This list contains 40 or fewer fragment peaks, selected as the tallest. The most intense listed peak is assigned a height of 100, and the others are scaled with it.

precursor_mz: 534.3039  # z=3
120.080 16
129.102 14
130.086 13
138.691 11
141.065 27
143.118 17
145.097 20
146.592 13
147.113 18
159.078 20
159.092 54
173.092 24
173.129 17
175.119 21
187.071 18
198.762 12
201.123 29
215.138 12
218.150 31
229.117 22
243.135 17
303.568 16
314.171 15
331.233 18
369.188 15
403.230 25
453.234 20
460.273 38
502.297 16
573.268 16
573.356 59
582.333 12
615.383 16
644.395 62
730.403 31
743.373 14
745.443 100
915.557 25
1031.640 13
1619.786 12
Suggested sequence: ADIWSLGITAIELAK (confidence 0.99)
Formula: C74H121N17O22 | Monoisotopic mass: 1599.8872 Da | Precursor error: +1.7 ppm | Matched intensity: 67% | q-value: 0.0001 | Observed mass: 1599.890 Da | Stretches of unproven order: A1-D2, I3-S5
Assigned peaks: 745.443 y7, 644.395 y6, 573.356 y5, 159.092 imm(W), 460.273 y4, 218.150 y2, 201.123 y2-NH3, 915.557 y9, 173.092 int(TA), 229.117 int(DI), 159.078 a2, 145.097 int(TA-CO), 187.071 b2, 147.113 y1, 331.233 y3, 243.135 int(IE), 573.268 b5, 314.171 int(AIE), 743.373 b7, 129.102 y1-H2O, 130.086 y1-NH3, 215.138 int(IT)

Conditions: This sample is of Bos taurus origin. Conditions of this sample: strain: German Holstein; material: kidney cortex and medulla; medium: total mixed ration, 15% crude protein. Enzyme used for proteolysis: trypsin. MS/MS acquired on Q Exactive HF.